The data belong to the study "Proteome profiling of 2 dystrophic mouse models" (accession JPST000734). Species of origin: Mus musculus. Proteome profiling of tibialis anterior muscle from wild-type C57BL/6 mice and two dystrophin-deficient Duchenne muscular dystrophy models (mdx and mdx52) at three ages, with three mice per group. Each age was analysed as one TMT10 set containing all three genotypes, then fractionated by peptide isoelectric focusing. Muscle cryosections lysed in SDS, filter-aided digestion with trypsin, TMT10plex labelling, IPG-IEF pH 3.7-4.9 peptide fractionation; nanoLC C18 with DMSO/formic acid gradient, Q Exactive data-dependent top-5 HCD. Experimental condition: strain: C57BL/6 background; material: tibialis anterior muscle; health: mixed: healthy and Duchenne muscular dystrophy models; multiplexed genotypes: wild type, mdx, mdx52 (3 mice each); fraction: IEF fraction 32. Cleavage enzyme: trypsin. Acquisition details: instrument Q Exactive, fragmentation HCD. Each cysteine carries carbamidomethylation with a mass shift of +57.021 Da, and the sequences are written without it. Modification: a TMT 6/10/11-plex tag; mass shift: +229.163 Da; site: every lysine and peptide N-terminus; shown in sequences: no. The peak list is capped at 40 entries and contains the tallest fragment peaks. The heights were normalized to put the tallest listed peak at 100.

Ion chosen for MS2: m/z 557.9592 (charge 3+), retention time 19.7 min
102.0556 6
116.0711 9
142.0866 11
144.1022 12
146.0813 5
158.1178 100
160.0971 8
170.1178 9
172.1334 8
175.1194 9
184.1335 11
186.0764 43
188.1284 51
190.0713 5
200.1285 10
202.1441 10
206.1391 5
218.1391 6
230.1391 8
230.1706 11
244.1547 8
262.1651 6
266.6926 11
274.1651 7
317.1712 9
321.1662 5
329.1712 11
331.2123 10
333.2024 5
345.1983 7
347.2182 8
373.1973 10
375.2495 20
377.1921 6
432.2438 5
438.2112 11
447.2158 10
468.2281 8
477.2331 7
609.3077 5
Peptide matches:
1) DYTAESDEKR: very likely
Mods: only the fixed ones
Molecular formula: C65[13C]8H116N16[15N]2O26
Calculated mass: 1670.8517 Da
Mass error: +2.4 ppm
Share of listed intensity explained: 12%
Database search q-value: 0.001
Measured neutral mass: 1670.856 Da
Fragment annotation:
* 102.0556 = immonium E
* 175.1194 = y1
* 230.1706 = whole tag
* 266.6926 = y2 2+
* 331.2123 = y3 2+
* 345.1983 = b1
* 432.2438 = y5 2+
* 609.3077 = b3